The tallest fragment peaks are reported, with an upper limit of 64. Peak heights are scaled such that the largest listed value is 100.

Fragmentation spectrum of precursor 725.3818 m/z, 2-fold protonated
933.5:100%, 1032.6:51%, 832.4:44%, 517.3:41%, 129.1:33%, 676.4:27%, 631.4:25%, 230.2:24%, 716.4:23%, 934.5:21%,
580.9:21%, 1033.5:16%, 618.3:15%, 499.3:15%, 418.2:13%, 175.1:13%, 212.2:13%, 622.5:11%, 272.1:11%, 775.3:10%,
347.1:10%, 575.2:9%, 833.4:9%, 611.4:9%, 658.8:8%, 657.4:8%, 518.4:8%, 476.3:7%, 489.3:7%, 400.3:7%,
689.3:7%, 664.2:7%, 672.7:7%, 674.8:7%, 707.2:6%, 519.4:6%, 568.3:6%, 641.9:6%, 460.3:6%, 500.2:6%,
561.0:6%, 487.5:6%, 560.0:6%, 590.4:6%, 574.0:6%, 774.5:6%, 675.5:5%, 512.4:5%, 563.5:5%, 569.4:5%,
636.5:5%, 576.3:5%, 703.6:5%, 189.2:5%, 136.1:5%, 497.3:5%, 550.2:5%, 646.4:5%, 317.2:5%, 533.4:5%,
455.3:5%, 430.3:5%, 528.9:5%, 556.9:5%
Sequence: TSTKVTGVTVEGDR
Match probability: 99%
Error: +1.4 ppm
Bond coverage: 10 of 13
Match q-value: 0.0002
Order not fixed by the main ion series: T1-S2, T3-K4, G12-D13
Peak identities: 175.1 -> y1, 189.2 -> b2, 272.1 -> b3-H2O or y2-H2O, 347.1 -> y3, 400.3 -> b4-H2O, 418.2 -> b4, 476.3 -> y4, 489.3 -> a5, 499.3 -> b5-H2O, 517.3 -> b5, 518.4 -> b5 13C, 575.2 -> y5, 580.9 -> y11^2 or b12^2, 590.4 -> a6, 618.3 -> b6, 622.5 -> y12-H2O^2, 631.4 -> y12^2, 657.4 -> b7-H2O, 676.4 -> y6, 716.4 -> precursor-H2O^2, 774.5 -> b8, 775.3 -> y7, 832.4 -> y8, 833.4 -> y8 13C, 933.5 -> y9, 934.5 -> y9 13C, 1032.6 -> y10, 1033.5 -> y10 13C

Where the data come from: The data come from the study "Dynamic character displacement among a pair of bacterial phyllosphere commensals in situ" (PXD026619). Organisms in this study: Rhizobium sp. Leaf68 and Sphingomonas sp. Leaf257. Protease for the digest: trypsin. The spectra come from Orbitrap Fusion, and fragmentation was by HCD. Fragments were measured at unit resolution, so match them within 0.5 m/z.